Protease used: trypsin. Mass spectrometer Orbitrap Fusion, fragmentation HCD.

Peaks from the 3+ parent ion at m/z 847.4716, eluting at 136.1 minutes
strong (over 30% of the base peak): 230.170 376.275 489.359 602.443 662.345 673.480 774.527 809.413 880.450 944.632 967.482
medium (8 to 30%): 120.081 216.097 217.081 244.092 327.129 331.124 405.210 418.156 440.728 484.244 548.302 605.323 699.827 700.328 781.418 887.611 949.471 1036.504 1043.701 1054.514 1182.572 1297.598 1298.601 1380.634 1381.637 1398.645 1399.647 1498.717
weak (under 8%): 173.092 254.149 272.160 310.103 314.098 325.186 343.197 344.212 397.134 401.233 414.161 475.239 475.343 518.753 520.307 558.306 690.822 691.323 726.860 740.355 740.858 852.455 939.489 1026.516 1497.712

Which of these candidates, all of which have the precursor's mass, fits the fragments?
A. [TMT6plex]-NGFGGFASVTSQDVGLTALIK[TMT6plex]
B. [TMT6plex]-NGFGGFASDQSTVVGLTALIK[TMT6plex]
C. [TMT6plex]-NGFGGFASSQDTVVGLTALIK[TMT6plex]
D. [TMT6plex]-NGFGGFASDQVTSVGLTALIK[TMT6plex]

Selected: C, [TMT6plex]-NGFGGFASSQDTVVGLTALIK[TMT6plex]. The number of matched b and y ions is 17 for A, 19 for B, 21 for C and 17 for D.

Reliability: 90%
Peak assignments:
120.081 imm(F)
173.092 TA internal
216.097 SQ internal
217.081 DT internal
230.170 tag ion
244.092 QD internal
254.149 GLT-H2O internal
272.160 GLT internal
331.124 SQD internal
343.197 GLTA internal
344.212 b1
376.275 y1
401.233 b2
418.156 SSQD internal
489.359 y2
520.307 a3
548.302 b3
602.443 y3
605.323 b4
662.345 b5
673.480 y4
774.527 y5
781.418 a6
809.413 b6
852.455 a7
880.450 b7
887.611 y6
939.489 a8
944.632 y7
949.471 b8-H2O
967.482 b8
1026.516 a9
1036.504 b9-H2O
1043.701 y8
1054.514 b9
1182.572 b10
1297.598 b11
1298.601 b11 iso1
1380.634 b12-H2O
1381.637 b12-H2O iso1
1398.645 b12
1399.647 b12 iso1
1497.712 b13
1498.717 b13 iso1